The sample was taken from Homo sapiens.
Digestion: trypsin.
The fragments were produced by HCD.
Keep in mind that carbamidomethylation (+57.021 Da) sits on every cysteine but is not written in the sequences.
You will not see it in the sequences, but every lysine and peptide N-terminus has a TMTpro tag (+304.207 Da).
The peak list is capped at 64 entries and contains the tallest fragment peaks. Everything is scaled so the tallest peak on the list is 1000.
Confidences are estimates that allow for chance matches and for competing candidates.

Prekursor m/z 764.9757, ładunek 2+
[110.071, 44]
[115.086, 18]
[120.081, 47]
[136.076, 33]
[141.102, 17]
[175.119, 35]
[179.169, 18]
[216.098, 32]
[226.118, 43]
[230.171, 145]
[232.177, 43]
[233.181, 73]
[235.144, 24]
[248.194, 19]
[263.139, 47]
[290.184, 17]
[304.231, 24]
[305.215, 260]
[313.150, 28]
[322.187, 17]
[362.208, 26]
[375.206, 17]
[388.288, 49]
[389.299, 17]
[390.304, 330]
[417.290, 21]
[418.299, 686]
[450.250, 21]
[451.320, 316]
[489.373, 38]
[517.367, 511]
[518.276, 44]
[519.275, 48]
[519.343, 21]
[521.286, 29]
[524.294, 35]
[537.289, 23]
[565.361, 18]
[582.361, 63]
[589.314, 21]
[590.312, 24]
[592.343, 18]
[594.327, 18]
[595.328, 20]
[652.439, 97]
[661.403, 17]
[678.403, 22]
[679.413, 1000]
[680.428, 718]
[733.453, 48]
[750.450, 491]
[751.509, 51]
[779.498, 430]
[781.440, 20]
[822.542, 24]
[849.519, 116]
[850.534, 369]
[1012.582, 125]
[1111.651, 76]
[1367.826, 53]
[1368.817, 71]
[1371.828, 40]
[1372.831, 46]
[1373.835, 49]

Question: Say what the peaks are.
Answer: {"immonium Y": 136.08, "int(VY-CO)": 235.14, "int(VY)": 263.14, "cleaved tag": 305.22, "int(VYV)": 362.21, "a1": 390.30, "b1": 418.30, "y1": 451.32, "a2": 489.37, "b2": 517.37, "y2": 582.36, "a3": 652.44, "y3-H2O": 661.40, "y3": 679.41, "b3": 680.43, "y4": 750.45, "b4": 779.50, "a5": 822.54, "y5": 849.52, "b5": 850.53, "y6": 1012.58, "y7": 1111.65}

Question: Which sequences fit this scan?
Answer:
#1 IVYVAPMK - confident, 99%

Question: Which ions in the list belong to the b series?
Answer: b1, b2, b3, b4 and b5.

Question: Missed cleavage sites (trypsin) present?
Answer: Missed cleavages: none.

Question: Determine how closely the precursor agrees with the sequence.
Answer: The computed m/z is 764.9745; the error is therefore +1.6 ppm.